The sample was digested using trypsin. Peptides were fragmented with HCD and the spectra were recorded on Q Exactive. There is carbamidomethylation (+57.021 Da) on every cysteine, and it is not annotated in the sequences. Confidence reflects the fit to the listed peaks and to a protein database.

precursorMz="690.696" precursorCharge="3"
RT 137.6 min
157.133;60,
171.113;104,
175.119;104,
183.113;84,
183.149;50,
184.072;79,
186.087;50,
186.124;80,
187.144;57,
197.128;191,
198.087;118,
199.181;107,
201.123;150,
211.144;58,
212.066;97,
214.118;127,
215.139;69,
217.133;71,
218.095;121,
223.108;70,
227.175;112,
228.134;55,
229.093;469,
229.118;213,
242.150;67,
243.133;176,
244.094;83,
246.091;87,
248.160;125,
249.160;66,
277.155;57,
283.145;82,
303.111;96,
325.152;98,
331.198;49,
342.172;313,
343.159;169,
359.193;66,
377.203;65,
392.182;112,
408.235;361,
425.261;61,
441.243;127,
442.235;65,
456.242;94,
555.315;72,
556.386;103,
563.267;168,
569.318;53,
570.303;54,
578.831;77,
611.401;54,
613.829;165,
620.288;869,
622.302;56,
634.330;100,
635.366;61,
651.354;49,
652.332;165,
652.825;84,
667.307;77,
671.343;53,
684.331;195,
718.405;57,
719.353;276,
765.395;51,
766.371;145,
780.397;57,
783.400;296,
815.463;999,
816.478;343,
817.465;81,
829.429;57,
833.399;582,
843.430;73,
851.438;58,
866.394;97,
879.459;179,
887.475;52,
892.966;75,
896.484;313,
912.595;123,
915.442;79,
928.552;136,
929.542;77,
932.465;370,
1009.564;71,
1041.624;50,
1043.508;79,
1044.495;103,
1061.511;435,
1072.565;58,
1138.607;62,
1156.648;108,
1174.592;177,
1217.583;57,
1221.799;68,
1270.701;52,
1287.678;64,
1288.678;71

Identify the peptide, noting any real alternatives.
NNIVQDVLIEVNVGGEETK
Confidence: 0.99
Next best: none

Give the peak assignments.
186.124 is internal-VN-CO, 199.181 is internal-LI-CO, 201.123 is internal-EV-CO, 212.066 is b2-NH3, 214.118 is internal-VN, 215.139 is internal-IE-CO, 227.175 is internal-LI, 228.134 is internal-NI, 229.093 is b2, 229.118 is internal-EV, 243.133 is internal-IE, 244.094 is internal-QD, 248.160 is y2, 325.152 is b3-NH3, 343.159 is internal-VQD, 359.193 is y3-H2O, 377.203 is y3, 441.243 is b4, 456.242 is internal-IVQD, 563.267 is y5, 620.288 is y6, 667.307 is b6-NH3, 684.331 is b6, 719.353 is y7, 765.395 is b7-H2O, 766.371 is b7-NH3, 783.400 is b7, 833.399 is y8, 879.459 is b8-NH3, 896.484 is b8, 915.442 is y9-NH3, 932.465 is y9, 1009.564 is b9, 1043.508 is y10-H2O, 1061.511 is y10, 1138.607 is b10, 1174.592 is y11, 1287.678 is y12, 1288.678 is y12 isotope

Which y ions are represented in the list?
y2, y3, y5, y6, y7, y8, y9, y10, y11 and y12.

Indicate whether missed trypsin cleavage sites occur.
The peptide contains none.

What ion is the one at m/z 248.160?
The signal at m/z 248.160 corresponds to y2, namely the last 2 residues (TK), charge 1+.

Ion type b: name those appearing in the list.
b2, b4, b6, b7, b8, b9 and b10.